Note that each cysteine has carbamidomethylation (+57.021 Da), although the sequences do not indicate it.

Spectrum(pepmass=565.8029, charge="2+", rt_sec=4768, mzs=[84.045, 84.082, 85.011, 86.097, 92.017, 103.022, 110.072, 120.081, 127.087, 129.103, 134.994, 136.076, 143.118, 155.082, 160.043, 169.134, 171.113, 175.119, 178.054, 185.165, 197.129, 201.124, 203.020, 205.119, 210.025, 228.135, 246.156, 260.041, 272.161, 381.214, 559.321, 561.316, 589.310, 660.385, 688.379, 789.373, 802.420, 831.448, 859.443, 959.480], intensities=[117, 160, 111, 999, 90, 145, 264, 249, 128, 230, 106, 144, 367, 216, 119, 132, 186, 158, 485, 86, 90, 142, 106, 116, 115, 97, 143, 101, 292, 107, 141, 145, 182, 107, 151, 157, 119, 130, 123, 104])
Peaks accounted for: 272.16 = y(3) | 589.31 = b(5) | 688.38 = b(6) | 802.42 = b(7) | 859.44 = b(8) | 561.32 = a(5) | 660.39 = a(6) | 831.45 = a(8) | 120.08 = immonium F
Match: ARDFVVNGPGV
Certainty: 80%
Measured neutral mass: 1129.591 Da

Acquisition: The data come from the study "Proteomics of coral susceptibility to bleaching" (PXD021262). Recorded for this sample: organism: Montipora capitata; material: coral tissue and skeletal matrix. Digestion protease: trypsin. The peptide ions were fragmented by HCD; the mass spectrometer was Q Exactive.